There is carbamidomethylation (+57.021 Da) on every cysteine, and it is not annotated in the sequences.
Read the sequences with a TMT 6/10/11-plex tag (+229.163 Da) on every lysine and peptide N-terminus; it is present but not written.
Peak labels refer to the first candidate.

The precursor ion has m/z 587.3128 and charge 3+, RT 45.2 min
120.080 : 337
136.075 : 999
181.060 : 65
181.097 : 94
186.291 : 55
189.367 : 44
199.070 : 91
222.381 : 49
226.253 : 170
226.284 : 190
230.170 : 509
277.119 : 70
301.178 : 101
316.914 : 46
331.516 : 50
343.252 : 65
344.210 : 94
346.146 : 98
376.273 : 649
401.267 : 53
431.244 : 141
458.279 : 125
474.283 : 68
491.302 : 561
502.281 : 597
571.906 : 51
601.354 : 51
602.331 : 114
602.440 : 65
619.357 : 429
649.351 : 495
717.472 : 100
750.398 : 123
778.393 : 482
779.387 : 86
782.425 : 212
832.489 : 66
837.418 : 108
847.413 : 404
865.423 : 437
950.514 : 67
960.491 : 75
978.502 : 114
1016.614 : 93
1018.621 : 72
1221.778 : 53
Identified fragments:
ion	m/z
immonium Y	136.075
y1	376.273
b3	502.281
y2	491.302
intact tag	230.170
b4	649.351
b5	778.393
b6	865.423
y3	619.357
b6-H2O	847.413
immonium F	120.080
y4	782.425
b2	431.244
a5	750.398
b7	978.502
y3-NH3	602.331
y3-H2O++	301.178
b1	344.210
b7-H2O	960.491
internal FE	277.119
a3	474.283
a7	950.514
y3-H2O	601.354
Candidate peptides:
  NSAFESLYQDK (very strong)
Modifications: only the fixed ones
Calculated mass: 1758.9194 Da
Error: -1.6 ppm
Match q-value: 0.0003
Source protein: U5 small nuclear ribonucleoprotein 200 kDa helicase (SNRNP200, O75643)
Residues: 1314-1324
Organism: Homo sapiens

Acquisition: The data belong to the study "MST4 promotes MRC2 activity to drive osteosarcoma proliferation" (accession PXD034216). Sample: Homo sapiens. Experimental condition: strain: SaOS-2; material: osteosarcoma cells; tmt mix: MST4 overexpression and empty vector control, three replicates each. The protein sample was treated with trypsin for digestion. The measurements used Orbitrap Fusion as the mass spectrometer and HCD for fragmentation.